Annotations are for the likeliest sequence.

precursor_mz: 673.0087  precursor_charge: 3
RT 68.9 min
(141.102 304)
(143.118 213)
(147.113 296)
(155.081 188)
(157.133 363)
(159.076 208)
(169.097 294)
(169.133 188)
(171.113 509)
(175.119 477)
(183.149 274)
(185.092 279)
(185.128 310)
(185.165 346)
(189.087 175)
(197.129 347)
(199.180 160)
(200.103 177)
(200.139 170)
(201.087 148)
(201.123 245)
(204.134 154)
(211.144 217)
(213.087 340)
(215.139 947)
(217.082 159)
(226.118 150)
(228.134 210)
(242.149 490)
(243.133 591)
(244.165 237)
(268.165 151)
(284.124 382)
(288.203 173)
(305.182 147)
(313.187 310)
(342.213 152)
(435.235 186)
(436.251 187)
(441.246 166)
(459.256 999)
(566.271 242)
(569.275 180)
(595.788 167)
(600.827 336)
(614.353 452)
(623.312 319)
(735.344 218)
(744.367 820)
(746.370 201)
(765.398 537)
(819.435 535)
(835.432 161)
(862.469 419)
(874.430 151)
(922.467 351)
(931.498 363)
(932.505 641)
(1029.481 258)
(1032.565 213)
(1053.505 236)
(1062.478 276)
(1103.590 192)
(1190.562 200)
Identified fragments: y1+ (147.113), y2+ (204.134), a2+ (215.139), internal GAP (226.118), b2+ (243.133), y3+ (305.182), internal PSLH (435.235), y5-H2O+ (441.246), y5+ (459.256), y12++ (595.788), b14++ (744.367), y9+ (835.432), y10+ (922.467), y11+ (1053.505), y12+ (1190.562)
Best candidate: LETSVPSLHMSFTGAPGTGK (prob. 0.99)
Mods: none | Formula: C88H141N23O29S | Theoretical neutral mass: 2015.9986 Da | Error: +2.8 ppm | Protein: Vesicle-fusing ATPase (PANT1444_LOCUS16954, A0A7S0F3T3) | Position in protein: 176-195 | Measured neutral mass: 2016.004 Da | Termini: one end was not made by the enzyme

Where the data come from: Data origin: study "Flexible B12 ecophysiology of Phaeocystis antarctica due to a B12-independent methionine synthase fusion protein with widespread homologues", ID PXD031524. Origin (species): Phaeocystis antarctica. Cleavage enzyme: trypsin. Measurements were performed with Q Exactive as the instrument.